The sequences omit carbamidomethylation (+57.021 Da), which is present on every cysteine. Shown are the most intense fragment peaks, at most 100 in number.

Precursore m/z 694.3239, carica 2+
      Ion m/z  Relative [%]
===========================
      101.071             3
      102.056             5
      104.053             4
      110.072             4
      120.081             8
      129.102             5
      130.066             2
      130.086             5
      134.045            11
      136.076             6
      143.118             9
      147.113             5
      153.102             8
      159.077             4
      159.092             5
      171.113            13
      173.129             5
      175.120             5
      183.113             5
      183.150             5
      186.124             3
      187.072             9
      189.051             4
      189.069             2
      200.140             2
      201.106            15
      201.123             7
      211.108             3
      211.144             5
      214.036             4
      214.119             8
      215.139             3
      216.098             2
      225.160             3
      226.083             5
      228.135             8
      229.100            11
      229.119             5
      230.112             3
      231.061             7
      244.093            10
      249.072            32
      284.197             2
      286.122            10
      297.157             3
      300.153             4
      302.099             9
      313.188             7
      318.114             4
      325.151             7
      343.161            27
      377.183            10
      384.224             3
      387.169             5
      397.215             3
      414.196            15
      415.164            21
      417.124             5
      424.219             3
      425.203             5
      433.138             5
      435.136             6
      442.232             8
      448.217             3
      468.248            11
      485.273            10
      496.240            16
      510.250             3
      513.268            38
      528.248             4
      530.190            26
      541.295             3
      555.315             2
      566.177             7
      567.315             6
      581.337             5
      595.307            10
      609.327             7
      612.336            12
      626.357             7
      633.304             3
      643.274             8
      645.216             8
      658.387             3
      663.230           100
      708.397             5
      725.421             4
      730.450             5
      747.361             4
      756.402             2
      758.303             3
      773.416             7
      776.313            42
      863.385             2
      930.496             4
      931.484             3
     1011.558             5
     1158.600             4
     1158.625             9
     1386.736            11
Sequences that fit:
  AVENVVLPMGEDD, 0.99
Formula: C58H94N14O23S
Theoretical neutral mass: 1386.6337 Da
Cleavages seen: 10 of 12
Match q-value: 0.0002
Measured neutral mass: 1386.633 Da
Labelled peaks: 663.230 = y6; 776.313 = y7; 513.268 = b5; 249.072 = y2; 343.161 = internal VEN; 530.190 = internal PMGED; 415.164 = internal PMGE; 496.240 = b5-NH3; 201.106 = internal PM-CO; 414.196 = b4; 171.113 = b2; 612.336 = b6; 134.045 = y1; 229.100 = internal PM; 244.093 = internal EN; 286.122 = internal PMG; 485.273 = a5; 595.307 = b6-NH3; 143.118 = a2; 187.072 = internal GE; 302.099 = internal GED; 442.232 = internal VENV; 153.102 = b2-H2O; 645.216 = y6-H2O; 214.119 = internal NV; 201.123 = internal VE-CO; 231.061 = y2-H2O; 566.177 = y5; 313.188 = internal NVV; 325.151 = internal VEN-H2O; 435.136 = y4; 211.144 = internal LP; 102.056 = Imm-E; 417.124 = y4-H2O; 708.397 = b7-NH3; 229.119 = internal VE; 433.138 = internal MGED; 183.150 = internal LP-CO; 226.083 = internal EN-H2O; 318.114 = internal MGE; 725.421 = b7; 159.077 = internal GE-CO; 104.053 = Imm-M; 300.153 = b3; 758.303 = y7-H2O; 186.124 = internal NV-CO; 211.108 = internal VE-H2O; 189.069 = internal MG; 216.098 = internal EN-CO

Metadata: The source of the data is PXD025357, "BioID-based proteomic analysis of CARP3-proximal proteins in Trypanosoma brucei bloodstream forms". Taxonomy: Trypanosoma brucei. Recorded for this sample: material: cells; time: bloodstream form. Proteins were proteolysed with trypsin. MS instrument: Q Exactive. Multiply charged fragments may be listed at their singly charged m/z, since the data were charge-deconvoluted.